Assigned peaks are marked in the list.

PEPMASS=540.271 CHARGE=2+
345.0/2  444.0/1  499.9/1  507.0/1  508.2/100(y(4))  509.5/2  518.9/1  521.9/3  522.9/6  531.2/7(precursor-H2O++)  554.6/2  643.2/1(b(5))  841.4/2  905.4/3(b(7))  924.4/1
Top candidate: (tmt)-DVGAAM(ox)DR 0.98
Modified residues: a TMT 6/10/11-plex tag on the N-terminus and oxidation on M6
Theoretical neutral mass: 1078.5280 Da
Backbone bonds with an ion: 3 of 7
Taxon: Saccharomyces cerevisiae
Neutral mass: 1078.527 Da
Stretches of unproven order: D1-A4, M6-D7

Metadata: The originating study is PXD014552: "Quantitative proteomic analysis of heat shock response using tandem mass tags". Sample: Saccharomyces cerevisiae. Sample conditions: run type: fraction series; method: TMT 2-plex, multinotch SPS-MS3, Orbitrap Fusion; fraction: fraction 10. Fragments were measured at unit resolution, so match them within 0.5 m/z.